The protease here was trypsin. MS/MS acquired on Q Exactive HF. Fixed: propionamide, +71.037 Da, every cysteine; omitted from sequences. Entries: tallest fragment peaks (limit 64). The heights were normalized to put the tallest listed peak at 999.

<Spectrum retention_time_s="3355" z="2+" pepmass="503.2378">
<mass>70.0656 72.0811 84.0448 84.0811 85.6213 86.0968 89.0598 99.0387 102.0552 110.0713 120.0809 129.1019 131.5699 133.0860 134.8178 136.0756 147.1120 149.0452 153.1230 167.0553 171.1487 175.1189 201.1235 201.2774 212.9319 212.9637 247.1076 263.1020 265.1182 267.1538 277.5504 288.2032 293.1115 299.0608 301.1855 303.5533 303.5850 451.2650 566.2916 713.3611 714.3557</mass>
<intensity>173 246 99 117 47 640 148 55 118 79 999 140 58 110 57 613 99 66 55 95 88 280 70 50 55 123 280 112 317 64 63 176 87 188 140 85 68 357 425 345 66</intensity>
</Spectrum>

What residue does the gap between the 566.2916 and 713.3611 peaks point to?
The spacing of 147.0695 matches phenylalanine (F), whose residue mass is 147.0684.

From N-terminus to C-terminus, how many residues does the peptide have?
It has 7 residues.

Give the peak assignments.
y1 (175.1189), y2 (288.2032), y3 (451.2650), y4 (566.2916), y5 (713.3611), b2 (293.1115), a1 (102.0552), a2 (265.1182), int(FD) (263.1020), immonium E-H2O (84.0448), immonium L/I (86.0968), immonium F (120.0809), immonium Y (136.0756)

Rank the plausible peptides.
EYFDYIR
Match confidence: confident

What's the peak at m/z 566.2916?
mz=566.2916; ion=y4; description=the last 4 residues (DYIR), charge 1+